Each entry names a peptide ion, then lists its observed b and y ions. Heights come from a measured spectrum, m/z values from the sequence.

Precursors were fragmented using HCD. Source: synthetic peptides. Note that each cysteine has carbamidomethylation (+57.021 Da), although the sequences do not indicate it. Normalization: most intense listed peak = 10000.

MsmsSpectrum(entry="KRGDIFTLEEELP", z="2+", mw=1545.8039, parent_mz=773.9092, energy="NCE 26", mass=np.array([1431.748,1318.664,1189.621,1060.579,931.536,818.452,717.404,716.378,659.836,595.314,570.336,530.793,466.272,457.252,229.155,116.071]), i=np.array([486,930,404,553,492,195,440,10000,9219,1752,301,750,279,218,911,1521]), assignment=["b12","b11","b10","b9","b8","b7","b6","b12++","b11++","b10++","b5","b9++","b8++","b4","y2","y1"])

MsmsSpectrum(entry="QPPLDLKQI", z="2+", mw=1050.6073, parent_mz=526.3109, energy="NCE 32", mass=np.array([826.503,792.461,729.451,616.366,501.340,460.764,413.755,396.734,388.255,260.160,132.102]), i=np.array([10000,800,1929,2761,2571,1886,6362,1038,4766,3887,9243]), assignment=["y7","b7","y6","y5","y4","b8++","y7++","b7++","y3","y2","y1"])

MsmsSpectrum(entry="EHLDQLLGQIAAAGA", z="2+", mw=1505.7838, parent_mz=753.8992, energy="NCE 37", mass=np.array([1147.611,1034.526,906.468,849.446,736.362,623.278,574.309,517.767,495.220,425.227,380.193,267.109,218.114,147.076]), i=np.array([1398,10000,1798,3484,8413,2384,1087,1437,815,2426,1184,2827,1907,3745]), assignment=["b10","b9","b8","b7","b6","b5","b10++","b9++","b4","b7++","b3","b2","y3","y2"])

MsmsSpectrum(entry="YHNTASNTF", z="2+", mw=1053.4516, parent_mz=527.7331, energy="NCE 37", mass=np.array([889.380,788.332,674.289,587.257,516.220,445.194,415.172,337.648,301.130,294.132,267.134,258.614,166.086]), i=np.array([195,1442,1278,2385,2771,144,3179,211,10000,140,2457,135,7124]), assignment=["b8","b7","b6","b5","b4","b8++","b3","b6++","b2","b5++","y2","b4++","y1"])

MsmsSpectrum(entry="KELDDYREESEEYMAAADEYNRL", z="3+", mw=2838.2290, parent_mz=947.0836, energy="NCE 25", mass=np.array([1356.074,1316.594,1291.553,1235.011,1177.498,1153.531,1137.971,1119.984,1073.449,1038.452,1022.490,1015.936,980.417,951.453,944.899,909.380,895.880,880.416,843.860,809.379,762.328,697.807,694.352,633.286,601.283,589.770,577.269,565.309,511.749,486.256,476.230,402.246,371.229,288.203,258.145]), i=np.array([1426,440,1744,694,1337,2595,573,2854,1549,310,7349,2656,6167,8740,10000,9526,347,7241,8232,5000,5322,1483,3137,337,1718,706,394,1570,362,1271,235,781,636,398,442]), assignment=["y22++","y11","y21++","y20++","y19++","y10","b19++","y18++","b18++","y17++","y9","b17++","b16++","y8","b15++","b14++","y15++","y7","b13++","y6","b12++","b11++","y5","b10++","b5","b9++","y10++","y4","y9++","b4","y8++","y3","b3","y2","b2"])

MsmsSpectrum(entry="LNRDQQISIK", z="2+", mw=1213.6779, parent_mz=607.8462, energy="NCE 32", mass=np.array([1068.580,955.496,868.464,831.457,755.379,716.430,627.321,588.372,551.304,534.793,499.262,478.251,460.313,434.735,384.235,378.193,347.229,260.197,147.113]), i=np.array([5220,8525,3789,669,6665,688,1316,518,631,701,1879,2408,1029,617,549,3354,6626,3628,10000]), assignment=["b9","b8","b7","y7","b6","y6","b5","y5","y9++","b9++","b4","b8++","y4","b7++","b3","b6++","y3","y2","y1"])

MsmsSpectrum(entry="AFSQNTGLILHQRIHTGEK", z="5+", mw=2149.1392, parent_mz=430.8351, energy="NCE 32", mass=np.array([1105.586,968.527,840.469,751.434,722.923,684.367,666.381,609.839,591.817,571.283,553.297,548.246,534.974,501.291,484.767,482.284,444.590,434.225,406.895,369.200,333.177,306.145,276.155,219.113,147.113]), i=np.array([692,1466,668,1708,1360,342,7563,10000,249,1014,9565,712,230,1752,2983,988,2769,2350,1537,2206,1647,1024,323,3689,3230]), assignment=["y9","y8","y7","y13++","y12++","y6","y11++","y10++","b11++","y5","y9++","b5","y14+++","y13+++","y8++","y12+++","y11+++","y4","y10+++","y9+++","y3","b3","y2","b2","y1"])